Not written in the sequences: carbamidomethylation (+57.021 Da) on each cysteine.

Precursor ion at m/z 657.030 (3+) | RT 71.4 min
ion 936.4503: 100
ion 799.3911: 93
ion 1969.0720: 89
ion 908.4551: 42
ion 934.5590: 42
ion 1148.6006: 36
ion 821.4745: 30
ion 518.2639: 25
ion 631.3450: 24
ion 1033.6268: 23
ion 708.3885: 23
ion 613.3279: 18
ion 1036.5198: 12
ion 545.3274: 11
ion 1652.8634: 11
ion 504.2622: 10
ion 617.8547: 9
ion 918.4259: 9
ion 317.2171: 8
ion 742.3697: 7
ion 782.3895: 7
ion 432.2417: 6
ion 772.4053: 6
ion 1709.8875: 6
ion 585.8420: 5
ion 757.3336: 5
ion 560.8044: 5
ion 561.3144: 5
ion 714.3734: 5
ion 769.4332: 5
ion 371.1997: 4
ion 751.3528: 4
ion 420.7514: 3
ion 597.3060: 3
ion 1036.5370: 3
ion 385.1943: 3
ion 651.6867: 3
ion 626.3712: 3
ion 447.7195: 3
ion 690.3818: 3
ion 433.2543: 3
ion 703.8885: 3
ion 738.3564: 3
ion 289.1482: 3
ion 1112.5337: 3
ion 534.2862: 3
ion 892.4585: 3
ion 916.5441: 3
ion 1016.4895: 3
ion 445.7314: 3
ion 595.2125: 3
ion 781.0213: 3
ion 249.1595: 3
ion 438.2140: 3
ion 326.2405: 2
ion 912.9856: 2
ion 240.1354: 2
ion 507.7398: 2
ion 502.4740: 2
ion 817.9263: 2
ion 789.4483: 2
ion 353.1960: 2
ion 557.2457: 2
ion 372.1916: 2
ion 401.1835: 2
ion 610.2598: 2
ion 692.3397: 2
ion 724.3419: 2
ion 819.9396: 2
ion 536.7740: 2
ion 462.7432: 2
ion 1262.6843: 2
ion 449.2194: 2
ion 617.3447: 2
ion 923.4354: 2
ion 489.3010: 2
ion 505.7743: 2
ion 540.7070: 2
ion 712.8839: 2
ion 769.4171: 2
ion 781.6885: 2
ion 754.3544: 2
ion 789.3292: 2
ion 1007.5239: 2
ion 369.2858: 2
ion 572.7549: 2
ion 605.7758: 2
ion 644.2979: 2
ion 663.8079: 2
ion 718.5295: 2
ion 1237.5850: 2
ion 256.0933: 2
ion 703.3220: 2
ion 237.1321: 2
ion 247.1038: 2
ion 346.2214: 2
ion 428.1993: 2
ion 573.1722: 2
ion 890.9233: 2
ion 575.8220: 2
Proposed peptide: RVDLEEGHVIIYLDGLK [50%]; RVDLEEGHVIIYIDGLK [50%]
The sequence fits with Ile and with Leu.
Observed mass: 1968.068 Da
Annotation under the best match: internal HV 237.1321; y3 317.2171; internal VII 326.2405; b3-H2O 353.1960; b3 371.1997; y4 432.2417; b9 2+ 518.2639; y5 545.3274; y10 2+ 585.8420; b5 613.3279; b11 2+ 631.3450; y6-H2O 690.3818; y6 708.3885; b12 2+ 712.8839; a6 714.3734; b6 742.3697; b13 2+ 769.4171; b7 799.3911; b14-H2O 2+ 817.9263; y7 821.4745; a8 908.4551; y8-H2O 916.5441; y8 934.5590; b8 936.4503; y9 1033.6268; b10 1148.6006; b14 1652.8634; b15 1709.8875; precursor 1969.0720

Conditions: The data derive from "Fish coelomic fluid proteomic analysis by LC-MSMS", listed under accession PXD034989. Whole fluids stacked on NuPAGE gel and in-gel trypsin digested; HPLC fractions digested in solution. nanoLC on Aurora C18 column with 120 min (fluids) or 40 min (fractions) gradient, timsTOF Pro PASEF DDA. The protease here was trypsin. Spectrometer: timsTOF Pro.